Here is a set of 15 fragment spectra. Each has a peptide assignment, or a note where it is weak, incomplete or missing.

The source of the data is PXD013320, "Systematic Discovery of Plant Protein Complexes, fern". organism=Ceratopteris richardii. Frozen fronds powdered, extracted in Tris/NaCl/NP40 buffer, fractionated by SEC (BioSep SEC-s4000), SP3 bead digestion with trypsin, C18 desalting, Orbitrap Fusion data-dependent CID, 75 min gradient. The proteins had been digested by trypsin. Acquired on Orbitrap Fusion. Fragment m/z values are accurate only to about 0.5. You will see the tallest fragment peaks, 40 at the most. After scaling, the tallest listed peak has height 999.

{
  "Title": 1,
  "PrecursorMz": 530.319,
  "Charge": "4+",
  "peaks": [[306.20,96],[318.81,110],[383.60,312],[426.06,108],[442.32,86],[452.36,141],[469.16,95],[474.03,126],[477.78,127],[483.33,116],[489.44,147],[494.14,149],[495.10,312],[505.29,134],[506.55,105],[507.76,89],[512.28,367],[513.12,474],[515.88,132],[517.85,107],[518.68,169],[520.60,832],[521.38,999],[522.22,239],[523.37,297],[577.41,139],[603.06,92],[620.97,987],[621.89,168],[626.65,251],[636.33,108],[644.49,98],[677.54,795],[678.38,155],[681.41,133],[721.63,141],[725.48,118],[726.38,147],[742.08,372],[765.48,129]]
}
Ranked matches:
#1 LKPLAIELSLPQSLDGKPAK [good, 90%]
Share of listed intensity explained: 49% | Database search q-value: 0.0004 | Residues whose order the peaks leave open: L1-L4, P11-K20
Fragment assignments:
| m/z | ion |
|---|---|
| 318.81 | b6²⁺ |
| 383.60 | b7²⁺ |
| 452.36 | b4 |
| 483.33 | b9²⁺ or y5-NH3 |
| 495.10 | y14³⁺ |
| 505.29 | b5-H2O |
| 520.60 | y10²⁺ |
| 523.37 | b5 |
| 577.41 | y11²⁺ |
| 620.97 | y12²⁺ |
| 636.33 | b6 |
| 677.54 | y13²⁺ |
| 742.08 | y14²⁺ |
| 765.48 | b7 |

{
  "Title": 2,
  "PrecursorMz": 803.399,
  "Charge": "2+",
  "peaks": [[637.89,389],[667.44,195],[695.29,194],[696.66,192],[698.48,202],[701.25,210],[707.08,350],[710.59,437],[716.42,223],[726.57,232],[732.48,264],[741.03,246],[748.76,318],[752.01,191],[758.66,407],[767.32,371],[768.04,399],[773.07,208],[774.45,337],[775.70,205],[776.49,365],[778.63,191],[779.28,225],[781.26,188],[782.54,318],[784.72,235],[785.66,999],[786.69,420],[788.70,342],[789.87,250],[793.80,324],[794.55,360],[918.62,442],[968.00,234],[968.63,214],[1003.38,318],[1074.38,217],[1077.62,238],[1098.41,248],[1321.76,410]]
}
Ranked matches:
#1 HFGENYVQEILEK [tentative, 60%]
Fragment assignments:
| m/z | ion |
|---|---|
| 794.55 | parent-H2O²⁺ |
| 1321.76 | y11 |

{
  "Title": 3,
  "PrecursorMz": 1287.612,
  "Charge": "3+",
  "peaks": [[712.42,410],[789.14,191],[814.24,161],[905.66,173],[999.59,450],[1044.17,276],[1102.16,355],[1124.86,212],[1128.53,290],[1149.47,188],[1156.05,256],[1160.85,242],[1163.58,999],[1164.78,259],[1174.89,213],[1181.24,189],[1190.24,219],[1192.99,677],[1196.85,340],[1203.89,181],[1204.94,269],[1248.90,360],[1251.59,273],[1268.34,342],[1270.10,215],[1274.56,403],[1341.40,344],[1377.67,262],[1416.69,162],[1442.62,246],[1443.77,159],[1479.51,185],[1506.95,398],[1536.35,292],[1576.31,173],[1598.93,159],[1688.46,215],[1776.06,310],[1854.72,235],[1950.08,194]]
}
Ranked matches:
#1 MTPQPGVPAEEAGAAVAAESSTGTWTTVWTDGLTSLDR [tentative, 60%]
Fragment assignments:
| m/z | ion |
|---|---|
| 1163.58 | y10 |
| 1164.78 | y10 isotope |
| 1190.24 | b25-H2O²⁺ |
| 1442.62 | b29²⁺ |
| 1506.95 | b16 |

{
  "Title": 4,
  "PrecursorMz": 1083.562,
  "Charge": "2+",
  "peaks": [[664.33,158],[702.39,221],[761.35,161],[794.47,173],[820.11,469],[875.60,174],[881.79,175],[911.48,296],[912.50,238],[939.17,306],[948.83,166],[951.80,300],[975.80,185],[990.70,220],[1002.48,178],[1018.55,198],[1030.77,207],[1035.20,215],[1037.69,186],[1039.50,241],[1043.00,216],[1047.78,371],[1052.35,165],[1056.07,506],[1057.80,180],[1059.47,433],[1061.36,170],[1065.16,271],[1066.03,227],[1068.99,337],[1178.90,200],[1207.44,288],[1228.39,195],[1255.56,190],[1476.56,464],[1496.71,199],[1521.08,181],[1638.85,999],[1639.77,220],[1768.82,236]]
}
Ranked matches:
#1 SVLVEPTSGNTGIGLAFM[+15.9949]AASK [tentative, 60%]
Fragment assignments:
| m/z | ion |
|---|---|
| 820.11 | y17²⁺ |
| 875.60 | y18-H2O²⁺ |
| 911.48 | y9 |
| 990.70 | y20²⁺ |
| 1255.56 | b13 |
| 1496.71 | b16 |
| 1638.85 | y17 |
| 1639.77 | y17 isotope |

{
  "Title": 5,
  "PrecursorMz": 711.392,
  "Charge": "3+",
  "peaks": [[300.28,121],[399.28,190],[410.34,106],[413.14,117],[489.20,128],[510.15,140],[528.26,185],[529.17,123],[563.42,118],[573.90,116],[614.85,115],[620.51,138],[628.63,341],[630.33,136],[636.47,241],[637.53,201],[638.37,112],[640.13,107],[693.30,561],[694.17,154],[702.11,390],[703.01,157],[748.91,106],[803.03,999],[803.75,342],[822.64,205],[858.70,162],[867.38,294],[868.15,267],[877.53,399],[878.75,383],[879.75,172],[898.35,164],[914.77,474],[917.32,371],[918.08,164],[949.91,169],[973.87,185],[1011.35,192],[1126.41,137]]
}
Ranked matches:
#1 SVLVEPTSGNTGIGLAFIAASK [good, 90%]
Share of listed intensity explained: 50% | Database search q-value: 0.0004 | Residues whose order the peaks leave open: S1-V2, P6-I13, G14-A16, I18-A19, S21-K22
Fragment assignments:
| m/z | ion |
|---|---|
| 300.28 | b3 |
| 399.28 | b4 |
| 489.20 | y5 |
| 528.26 | b5 |
| 628.63 | b13²⁺ |
| 636.47 | y6 |
| 748.91 | b16²⁺ |
| 803.03 | y17²⁺ |
| 822.64 | b17²⁺ |
| 858.70 | y18-H2O²⁺ |
| 867.38 | y18²⁺ |
| 877.53 | y9 |
| 914.77 | b19²⁺ |
| 917.32 | y19²⁺ |
| 949.91 | b20²⁺ |
| 973.87 | y20²⁺ |

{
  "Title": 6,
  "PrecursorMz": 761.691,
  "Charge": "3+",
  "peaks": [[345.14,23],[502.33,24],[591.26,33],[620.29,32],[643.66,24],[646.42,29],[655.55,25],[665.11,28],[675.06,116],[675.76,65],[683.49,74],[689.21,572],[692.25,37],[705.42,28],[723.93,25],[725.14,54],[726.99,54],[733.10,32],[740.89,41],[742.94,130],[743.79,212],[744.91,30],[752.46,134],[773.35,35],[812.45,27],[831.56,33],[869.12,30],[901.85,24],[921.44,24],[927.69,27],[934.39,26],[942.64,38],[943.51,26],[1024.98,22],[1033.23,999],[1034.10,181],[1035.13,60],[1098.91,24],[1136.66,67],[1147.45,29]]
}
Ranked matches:
#1 AM[+15.9949]PNM[+15.9949]LMLRPADGNETAGAYK [tentative, 60%]
#2 AM[+15.9949]PNMLM[+15.9949]LRPADGNETAGAYK [speculative, 30%]
Fragment assignments (first sequence):
| m/z | ion |
|---|---|
| 675.06 | y13²⁺ |
| 689.21 | y19³⁺ |
| 927.69 | y17²⁺ |
| 934.39 | b8 |
| 1033.23 | y19²⁺ |

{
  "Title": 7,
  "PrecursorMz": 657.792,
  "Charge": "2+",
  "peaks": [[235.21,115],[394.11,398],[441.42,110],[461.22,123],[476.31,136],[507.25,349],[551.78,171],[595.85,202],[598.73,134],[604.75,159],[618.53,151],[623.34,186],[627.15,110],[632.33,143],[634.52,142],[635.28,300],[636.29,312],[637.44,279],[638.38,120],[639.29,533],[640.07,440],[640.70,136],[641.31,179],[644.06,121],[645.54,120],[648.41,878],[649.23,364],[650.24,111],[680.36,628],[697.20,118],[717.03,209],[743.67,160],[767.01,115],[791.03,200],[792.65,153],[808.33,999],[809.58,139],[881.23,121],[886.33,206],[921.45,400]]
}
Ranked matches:
#1 DFMIQGGDFER [good, 90%]
Share of listed intensity explained: 44% | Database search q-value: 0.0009 | Residues whose order the peaks leave open: D1-M3, G7-R11
Fragment assignments:
| m/z | ion |
|---|---|
| 235.21 | a2 |
| 394.11 | b3 |
| 461.22 | y8²⁺ |
| 507.25 | b4 |
| 623.34 | y5 |
| 635.28 | b5 |
| 648.41 | parent-H2O²⁺ |
| 680.36 | y6 |
| 808.33 | y7 |
| 921.45 | y8 |

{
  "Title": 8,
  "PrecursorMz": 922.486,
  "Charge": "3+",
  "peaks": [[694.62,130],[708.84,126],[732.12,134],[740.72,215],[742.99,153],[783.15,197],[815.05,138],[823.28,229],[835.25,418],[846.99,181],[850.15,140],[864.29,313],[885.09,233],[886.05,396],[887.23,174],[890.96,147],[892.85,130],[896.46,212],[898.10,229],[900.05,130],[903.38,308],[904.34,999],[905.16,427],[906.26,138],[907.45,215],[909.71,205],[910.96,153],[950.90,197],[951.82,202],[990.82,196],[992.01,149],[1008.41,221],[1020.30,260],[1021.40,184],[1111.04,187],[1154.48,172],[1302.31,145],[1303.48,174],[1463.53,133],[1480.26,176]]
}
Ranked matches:
#1 ISQEHGLVPIVEPEILLDGEHGIDR [good, 90%]
Share of listed intensity explained: 22% | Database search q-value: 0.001 | Residues whose order the peaks leave open: I1-E4, H5-V8, I10-E12, P13-L17, E20-R25
Fragment assignments:
| m/z | ion |
|---|---|
| 732.12 | y13²⁺ |
| 783.15 | y7 |
| 864.29 | b8 |
| 898.10 | y8 |
| 903.38 | y16²⁺ |
| 951.82 | y17²⁺ |
| 1020.30 | b19²⁺ |
| 1154.48 | y21²⁺ |
| 1463.53 | y13 |

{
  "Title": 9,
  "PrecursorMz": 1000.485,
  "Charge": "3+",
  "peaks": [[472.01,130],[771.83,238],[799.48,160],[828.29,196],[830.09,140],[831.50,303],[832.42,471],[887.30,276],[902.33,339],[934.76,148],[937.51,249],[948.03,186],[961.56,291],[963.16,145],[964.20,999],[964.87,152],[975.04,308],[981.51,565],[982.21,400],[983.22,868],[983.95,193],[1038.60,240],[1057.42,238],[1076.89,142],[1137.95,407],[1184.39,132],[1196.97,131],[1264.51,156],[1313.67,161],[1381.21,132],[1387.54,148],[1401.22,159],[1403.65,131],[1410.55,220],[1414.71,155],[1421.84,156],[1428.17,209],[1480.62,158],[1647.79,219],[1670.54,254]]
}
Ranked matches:
#1 GVLDGQFDELPEQAFYM[+15.9949]VGGIDEVVQK [good, 90%]
Share of listed intensity explained: 19% | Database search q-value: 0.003 | Residues whose order the peaks leave open: G1-D8, P11-G19, G20-E23, V25-K27
Fragment assignments:
| m/z | ion |
|---|---|
| 832.42 | b8 |
| 887.30 | y8 |
| 961.56 | b9 |
| 963.16 | y17²⁺ |
| 1057.42 | b10-NH3 or b19²⁺ |
| 1264.51 | b23²⁺ |
| 1313.67 | b24²⁺ |
| 1410.55 | b13-H2O |

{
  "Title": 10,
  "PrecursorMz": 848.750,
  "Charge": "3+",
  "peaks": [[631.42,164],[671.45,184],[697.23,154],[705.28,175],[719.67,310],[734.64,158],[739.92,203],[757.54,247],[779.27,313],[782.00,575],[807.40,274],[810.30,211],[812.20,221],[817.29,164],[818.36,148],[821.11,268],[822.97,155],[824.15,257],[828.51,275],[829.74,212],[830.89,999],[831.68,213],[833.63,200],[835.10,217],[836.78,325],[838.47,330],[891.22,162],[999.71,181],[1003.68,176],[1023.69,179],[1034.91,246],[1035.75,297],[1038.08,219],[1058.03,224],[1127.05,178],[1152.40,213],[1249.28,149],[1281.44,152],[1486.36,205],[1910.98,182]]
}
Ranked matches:
#1 LAYVALDFEQELETANSSSSLEK [tentative, 60%]
Fragment assignments:
| m/z | ion |
|---|---|
| 631.42 | b6 |
| 697.23 | b12²⁺ |
| 812.20 | b14²⁺ |
| 838.47 | b15-H2O²⁺ |
| 1023.69 | y10 |
| 1034.91 | b19²⁺ |
| 1152.40 | y11 |

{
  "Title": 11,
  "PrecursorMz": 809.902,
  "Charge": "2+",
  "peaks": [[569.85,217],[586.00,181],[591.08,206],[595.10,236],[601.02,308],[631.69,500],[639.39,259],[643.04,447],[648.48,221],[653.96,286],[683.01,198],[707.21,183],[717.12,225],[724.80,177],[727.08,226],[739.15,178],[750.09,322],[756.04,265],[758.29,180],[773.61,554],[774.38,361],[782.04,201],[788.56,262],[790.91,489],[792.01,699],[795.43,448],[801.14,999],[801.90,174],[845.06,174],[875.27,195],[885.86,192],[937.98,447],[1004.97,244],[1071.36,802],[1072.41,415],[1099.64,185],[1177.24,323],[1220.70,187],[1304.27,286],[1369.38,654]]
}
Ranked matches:
#1 AVYVDPETGKEDPAK [firm, 98%]
Share of listed intensity explained: 25% | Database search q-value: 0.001 | Residues whose order the peaks leave open: A1-V2, V4-D5, P6-T8, G9-D12, P13-K15
Fragment assignments:
| m/z | ion |
|---|---|
| 643.04 | y12²⁺ |
| 724.80 | y13²⁺ |
| 801.14 | parent-H2O²⁺ |
| 875.27 | b8 |
| 1071.36 | y10 |
| 1072.41 | y10 isotope |
| 1304.27 | b12 |

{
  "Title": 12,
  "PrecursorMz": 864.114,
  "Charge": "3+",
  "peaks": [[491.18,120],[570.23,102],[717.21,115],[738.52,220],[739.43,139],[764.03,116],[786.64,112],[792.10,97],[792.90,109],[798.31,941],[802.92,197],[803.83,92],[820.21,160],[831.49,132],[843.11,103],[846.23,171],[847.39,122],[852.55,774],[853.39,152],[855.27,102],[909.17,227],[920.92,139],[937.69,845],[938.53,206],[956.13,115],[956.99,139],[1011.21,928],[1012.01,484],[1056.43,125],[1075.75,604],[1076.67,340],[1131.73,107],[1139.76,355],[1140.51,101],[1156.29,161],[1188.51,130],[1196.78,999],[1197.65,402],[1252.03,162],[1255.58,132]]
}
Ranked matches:
#1 VVNQEFGIVEGLM[+15.9949]TTVHATTATQK [good, 90%]
Share of listed intensity explained: 59% | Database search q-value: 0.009 | Residues whose order the peaks leave open: G11-K24
Fragment assignments:
| m/z | ion |
|---|---|
| 570.23 | b5 |
| 717.21 | b6 or b13²⁺ |
| 738.52 | y14²⁺ |
| 798.31 | y22³⁺ |
| 802.92 | y15²⁺ |
| 852.55 | y16²⁺ |
| 909.17 | y17²⁺ |
| 937.69 | y18²⁺ |
| 1011.21 | y19²⁺ |
| 1075.75 | y20²⁺ |
| 1139.76 | y21²⁺ |
| 1196.78 | y22²⁺ |

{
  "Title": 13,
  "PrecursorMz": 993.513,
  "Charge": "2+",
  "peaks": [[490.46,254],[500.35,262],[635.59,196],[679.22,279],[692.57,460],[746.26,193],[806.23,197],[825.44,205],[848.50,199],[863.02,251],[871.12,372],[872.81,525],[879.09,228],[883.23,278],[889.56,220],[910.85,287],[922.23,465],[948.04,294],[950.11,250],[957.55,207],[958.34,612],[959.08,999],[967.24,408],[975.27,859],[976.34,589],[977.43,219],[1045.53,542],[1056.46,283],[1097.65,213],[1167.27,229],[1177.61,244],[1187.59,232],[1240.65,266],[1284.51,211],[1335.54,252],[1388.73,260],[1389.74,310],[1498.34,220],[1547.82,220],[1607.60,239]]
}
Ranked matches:
#1 GGEPVSADDLGVGGALTVLMK [tentative, 60%]
Fragment assignments:
| m/z | ion |
|---|---|
| 490.46 | y4 |
| 863.02 | y18-H2O²⁺ |
| 889.56 | y9 |
| 1045.53 | y11 |
| 1097.65 | b12 |
| 1388.73 | y14 |

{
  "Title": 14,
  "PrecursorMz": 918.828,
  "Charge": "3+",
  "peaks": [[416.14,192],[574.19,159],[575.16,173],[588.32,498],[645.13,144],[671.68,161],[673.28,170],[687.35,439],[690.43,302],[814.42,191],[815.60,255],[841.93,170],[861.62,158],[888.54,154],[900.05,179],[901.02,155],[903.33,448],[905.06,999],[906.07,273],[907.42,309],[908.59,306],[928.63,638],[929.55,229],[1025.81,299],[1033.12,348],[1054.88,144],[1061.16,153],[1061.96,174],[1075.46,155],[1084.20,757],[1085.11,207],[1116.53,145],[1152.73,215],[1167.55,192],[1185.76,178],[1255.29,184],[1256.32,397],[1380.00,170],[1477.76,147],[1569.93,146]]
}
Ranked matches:
#1 QIEGYVPEVEVVNIGTVLQVGDGIAR [good, 90%]
Share of listed intensity explained: 60% | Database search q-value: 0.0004 | Residues whose order the peaks leave open: Q1-V6, P7-I14, T16-V17, G21-D22, G23-I24, A25-R26
Fragment assignments:
| m/z | ion |
|---|---|
| 416.14 | y4 |
| 574.19 | b5-NH3 |
| 588.32 | y6 |
| 673.28 | b6-NH3 |
| 687.35 | y7 |
| 690.43 | b6 |
| 814.42 | b15²⁺ |
| 815.60 | y8 |
| 861.62 | y17-H2O²⁺ |
| 888.54 | a8 |
| 905.06 | b17-H2O²⁺ |
| 928.63 | y9 |
| 929.55 | y9 isotope |
| 1025.81 | b19-H2O²⁺ |
| 1033.12 | y20²⁺ |
| 1075.46 | b20-H2O²⁺ |
| 1084.20 | b20²⁺ |
| 1185.76 | y12 |
| 1255.29 | b24²⁺ |
| 1569.93 | b14 |

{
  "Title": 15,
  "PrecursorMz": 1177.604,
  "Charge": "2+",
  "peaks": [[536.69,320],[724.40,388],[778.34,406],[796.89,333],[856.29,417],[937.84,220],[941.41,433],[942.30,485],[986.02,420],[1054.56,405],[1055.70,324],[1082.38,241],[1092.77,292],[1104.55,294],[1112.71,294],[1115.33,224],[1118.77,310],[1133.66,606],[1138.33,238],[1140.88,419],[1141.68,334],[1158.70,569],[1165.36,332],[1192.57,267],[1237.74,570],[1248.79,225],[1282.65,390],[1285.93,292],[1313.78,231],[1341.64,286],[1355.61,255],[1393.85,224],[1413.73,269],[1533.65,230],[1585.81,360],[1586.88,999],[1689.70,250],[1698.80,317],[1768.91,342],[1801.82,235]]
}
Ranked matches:
#1 AVVGEEALSSEDLLYLEFLEK [firm, 99%]
Share of listed intensity explained: 29% | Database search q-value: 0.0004 | Residues whose order the peaks leave open: A1-V2, V3-A7, S10-E11, D12-L13, E17-K21
Fragment assignments:
| m/z | ion |
|---|---|
| 778.34 | y6 |
| 856.29 | b9 |
| 941.41 | y7 |
| 1054.56 | y8 |
| 1055.70 | y8 isotope |
| 1092.77 | y19²⁺ |
| 1282.65 | y10 |
| 1413.73 | b14 |
| 1585.81 | y13 |
| 1689.70 | b16 |
| 1698.80 | y14 |
| 1801.82 | b17-NH3 |